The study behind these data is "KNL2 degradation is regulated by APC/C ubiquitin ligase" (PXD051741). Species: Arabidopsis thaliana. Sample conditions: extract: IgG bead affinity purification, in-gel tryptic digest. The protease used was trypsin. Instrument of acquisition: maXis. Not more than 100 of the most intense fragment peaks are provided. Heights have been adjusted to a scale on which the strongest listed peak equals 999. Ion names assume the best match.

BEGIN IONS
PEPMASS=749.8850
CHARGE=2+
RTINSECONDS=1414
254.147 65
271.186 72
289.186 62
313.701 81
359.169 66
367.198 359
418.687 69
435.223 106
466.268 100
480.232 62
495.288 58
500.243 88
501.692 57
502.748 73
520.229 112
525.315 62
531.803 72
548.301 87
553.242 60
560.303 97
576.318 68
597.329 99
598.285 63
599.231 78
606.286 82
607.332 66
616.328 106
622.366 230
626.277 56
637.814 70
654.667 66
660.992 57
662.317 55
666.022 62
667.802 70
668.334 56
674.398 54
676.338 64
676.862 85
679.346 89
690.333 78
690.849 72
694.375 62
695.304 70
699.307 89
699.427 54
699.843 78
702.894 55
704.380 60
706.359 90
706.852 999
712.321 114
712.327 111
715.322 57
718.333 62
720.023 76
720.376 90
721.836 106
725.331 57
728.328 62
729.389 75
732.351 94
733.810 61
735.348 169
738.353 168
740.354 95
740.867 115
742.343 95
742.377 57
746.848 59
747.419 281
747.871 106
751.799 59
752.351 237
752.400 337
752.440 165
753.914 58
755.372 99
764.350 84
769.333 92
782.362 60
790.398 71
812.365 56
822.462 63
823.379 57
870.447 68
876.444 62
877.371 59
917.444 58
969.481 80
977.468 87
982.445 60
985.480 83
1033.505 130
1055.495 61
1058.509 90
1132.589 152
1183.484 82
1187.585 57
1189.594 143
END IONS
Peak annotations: y3 = 367.198; y4 = 466.268; b8 = 870.447; b9 = 1033.505; b10 = 1132.589; b11 = 1189.594
Top hit: RGQLQSEAYVGYK
Certainty: 0.90
Other candidates: nothing close
Calculated mass: 1497.7576 Da | Mass error: -1.4 ppm | Intensity explained: 10%